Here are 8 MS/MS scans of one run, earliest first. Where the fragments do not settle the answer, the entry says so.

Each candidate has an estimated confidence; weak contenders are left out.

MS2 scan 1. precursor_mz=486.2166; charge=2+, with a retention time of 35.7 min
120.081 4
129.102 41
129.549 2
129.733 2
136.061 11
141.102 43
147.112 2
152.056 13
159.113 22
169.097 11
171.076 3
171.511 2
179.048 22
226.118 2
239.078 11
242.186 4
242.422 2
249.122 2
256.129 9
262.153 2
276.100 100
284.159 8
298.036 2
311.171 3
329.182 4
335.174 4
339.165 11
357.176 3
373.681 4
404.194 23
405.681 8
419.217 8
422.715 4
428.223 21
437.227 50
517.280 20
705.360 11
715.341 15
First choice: S[+79.9663]VSTLKPC[+57.0215] (confidence 99%)
Modified residues: phosphorylation on S1 and carbamidomethylation on C8
Explained intensity: 52%
Bonds covered: 5 of 7
Source protein: Protein MON2 homolog (MON2, Q7Z3U7)
Specificity: one end was not made by the enzyme
Peak labels: y1 (179.048), y2 (276.100), y3 (404.194), y4 (517.280), y6 (705.360), b2-98 (169.097), b3-98 (256.129), b4-98 (357.176), a2 (239.078), p-98^2 (437.227), int LK (242.186)

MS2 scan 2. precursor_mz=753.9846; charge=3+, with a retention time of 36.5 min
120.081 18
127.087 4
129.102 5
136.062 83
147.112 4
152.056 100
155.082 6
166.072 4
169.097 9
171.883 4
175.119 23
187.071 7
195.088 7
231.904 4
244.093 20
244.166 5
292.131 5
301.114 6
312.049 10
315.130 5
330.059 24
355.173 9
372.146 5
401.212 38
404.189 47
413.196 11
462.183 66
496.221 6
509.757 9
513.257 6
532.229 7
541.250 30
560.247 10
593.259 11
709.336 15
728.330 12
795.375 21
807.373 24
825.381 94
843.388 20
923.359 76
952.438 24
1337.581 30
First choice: GHAGAFPAAGDAGEGAPGGGSS[+79.9663]PER (confidence 75%); or GHAGAFPAAGDAGEGAPGGGS[+79.9663]SPER (confidence 15%)
Source protein: Proline and serine-rich protein 2 (PROSER2, Q86WR7)
Peak labels for the leading candidate: y1 (175.119), y3 (401.212), y9 (923.359), y9^2 (462.183), b2 (195.088), b6 (541.250), b8 (709.336), b8^2 (355.173), b16 (1337.581), y8-98 (728.330), y9-98 (825.381), y9-98^2 (413.196), a6 (513.257), int PG-28 (127.087), int PG (155.082), int PA (169.097), int DA (187.071), int AGD (244.093), int GDAG (301.114), int AAGD (315.130), F immonium (120.081)

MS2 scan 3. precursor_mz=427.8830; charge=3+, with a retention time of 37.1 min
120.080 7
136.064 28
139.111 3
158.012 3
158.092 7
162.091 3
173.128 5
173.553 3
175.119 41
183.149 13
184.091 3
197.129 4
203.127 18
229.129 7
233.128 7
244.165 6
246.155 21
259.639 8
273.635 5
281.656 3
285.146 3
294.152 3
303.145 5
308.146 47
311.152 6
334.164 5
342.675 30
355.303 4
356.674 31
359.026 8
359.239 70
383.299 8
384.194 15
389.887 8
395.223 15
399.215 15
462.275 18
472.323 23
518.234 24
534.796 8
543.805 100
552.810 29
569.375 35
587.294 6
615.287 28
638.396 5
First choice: PYRES[+79.9663]PLLAR (confidence 99%)
Modified residues: phosphorylation on S5
Explained intensity: 64%
Bonds covered: 6 of 9
Source protein: BTB/POZ domain-containing protein KCTD3 (KCTD3, Q9Y597)
Peak labels: y1 (175.119), y2 (246.155), y3 (359.239), y4 (472.323), y5 (569.375), b4^2 (273.635), y1-17 (158.092), y2-17 (229.129), y6-98 (638.396), y8-98^2 (462.275), y9-98^2 (543.805), b3-18 (399.215), b5-98 (615.287), b5-98^2 (308.146), b6-98^2 (356.674), a2 (233.128), p-98^3 (395.223)

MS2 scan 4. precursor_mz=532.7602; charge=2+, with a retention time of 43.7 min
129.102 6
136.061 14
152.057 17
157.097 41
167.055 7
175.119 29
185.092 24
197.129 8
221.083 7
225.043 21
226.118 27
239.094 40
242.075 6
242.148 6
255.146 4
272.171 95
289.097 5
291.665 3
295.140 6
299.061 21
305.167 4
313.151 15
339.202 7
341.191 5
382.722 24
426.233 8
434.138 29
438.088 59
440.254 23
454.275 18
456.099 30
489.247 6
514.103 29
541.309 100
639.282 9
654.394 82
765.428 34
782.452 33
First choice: SPQLSLS[+79.9663]PR (confidence 98%)
Modified residues: phosphorylation on S7
Explained intensity: 60%
Bonds covered: 6 of 8
Source protein: Protein Wiz (WIZ, O95785)
Peak labels: y1 (175.119), y2 (272.171), y5 (639.282), y8^2 (489.247), b2 (185.092), b3 (313.151), b4 (426.233), y2-17 (255.146), y3-98 (341.191), y4-98 (454.275), y5-98 (541.309), y6-98 (654.394), y7-98 (782.452), y8-98^2 (440.254), b3-18 (295.140), a2 (157.097), int PQ (226.118), int QL (242.148), int PQL (339.202)

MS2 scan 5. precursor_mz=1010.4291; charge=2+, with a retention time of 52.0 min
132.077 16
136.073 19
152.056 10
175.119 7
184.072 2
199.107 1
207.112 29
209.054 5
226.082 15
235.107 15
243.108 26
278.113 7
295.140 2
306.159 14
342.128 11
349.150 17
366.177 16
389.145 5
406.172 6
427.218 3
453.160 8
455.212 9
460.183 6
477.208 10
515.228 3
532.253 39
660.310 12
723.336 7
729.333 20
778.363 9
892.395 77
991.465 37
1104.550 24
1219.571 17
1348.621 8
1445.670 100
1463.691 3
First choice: AYNQPEDLVYS[+79.9663]QPEMR (confidence 95%)
Modified residues: phosphorylation on S11
Explained intensity: 84%
Bonds covered: 7 of 15
Source protein: Tyrosine-protein phosphatase non-receptor type 14 (PTPN14, Q15678)
Specificity: one end was not made by the enzyme
Peak labels: y1 (175.119), y2 (306.159), y4 (532.253), y5 (660.310), b2 (235.107), b3 (349.150), b4 (477.208), y4-17 (515.228), y6-98 (729.333), y7-98 (892.395), y8-98 (991.465), y9-98 (1104.550), y10-98 (1219.571), y11-98 (1348.621), y12-98 (1445.670), y12-98^2 (723.336), b4-17 (460.183), a2 (207.112), int NQ (243.108), int YN (278.113), int PED (342.128), int YNQ (406.172), int PEDL (455.212), Y immonium (136.073)

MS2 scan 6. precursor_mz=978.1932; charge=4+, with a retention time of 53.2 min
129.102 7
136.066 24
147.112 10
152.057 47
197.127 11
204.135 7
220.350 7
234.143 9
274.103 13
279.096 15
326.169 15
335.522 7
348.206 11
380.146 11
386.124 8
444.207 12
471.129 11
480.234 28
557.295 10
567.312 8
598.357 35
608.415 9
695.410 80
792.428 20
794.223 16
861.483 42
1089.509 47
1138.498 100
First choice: YDTPIDKPSDSLSIGN[+0.9840]GDNSQQISNSDTPS[+79.9663]PPPGLSK (confidence 40%); or YDTPIDKPSDSLSIGNGDN[+0.9840]SQQISNSDTPS[+79.9663]PPPGLSK (confidence 5%); or YDTPIDKPSDSLSIGNGDNSQQISN[+0.9840]SDTPS[+79.9663]PPPGLSK (confidence 5%)
Peak labels for the leading candidate: y1 (147.112), y2 (234.143), y6 (598.357), y7 (695.410), y7^2 (348.206), y9^2 (480.234), b2 (279.096), b3 (380.146), y1-18 (129.102), y9-98 (861.483), int PID (326.169)

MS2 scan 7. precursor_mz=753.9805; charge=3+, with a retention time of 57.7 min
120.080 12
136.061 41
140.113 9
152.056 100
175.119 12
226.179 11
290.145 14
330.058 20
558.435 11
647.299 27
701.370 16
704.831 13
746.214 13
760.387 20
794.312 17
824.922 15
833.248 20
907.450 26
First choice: HNS[+79.9663]ESESVPSSMFILEDDR at M+1 (confidence 45%); or HNSES[+79.9663]ESVPSSMFILEDDR at M+1 (confidence 25%); or HNSESES[+79.9663]VPSSMFILEDDR at M+1 (confidence 10%)
Source protein: Rapamycin-insensitive companion of mTOR (RICTOR, Q6R327)
Peak labels for the leading candidate: y1 (175.119), y2 (290.145), y5 (647.299), y6 (760.387), y7 (907.450), b6-18 (746.214), b7-18 (833.248), F immonium (120.080)

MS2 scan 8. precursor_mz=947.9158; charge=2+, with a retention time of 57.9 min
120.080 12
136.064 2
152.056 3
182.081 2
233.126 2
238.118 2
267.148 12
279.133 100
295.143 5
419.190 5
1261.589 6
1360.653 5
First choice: FFSSETTAAHS[+79.9663]LVGTPY (confidence 30%); or FFSS[+79.9663]ETTAAHSLVGTPY (confidence 15%); or FFS[+79.9663]SETTAAHSLVGTPY (confidence 15%); or FFSSET[+79.9663]TAAHSLVGTPY (confidence 10%)
Peak labels for the leading candidate: y1 (182.081), y2 (279.133), b2 (295.143), y4-18 (419.190), b12-98 (1261.589), b13-98 (1360.653), a2 (267.148), F immonium (120.080)

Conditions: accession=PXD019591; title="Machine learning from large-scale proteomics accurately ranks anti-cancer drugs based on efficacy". The origin of the sample is Homo sapiens. The sample: material: cancer cell line. Digested with trypsin. What were the spectra measured on? Q Exactive Plus.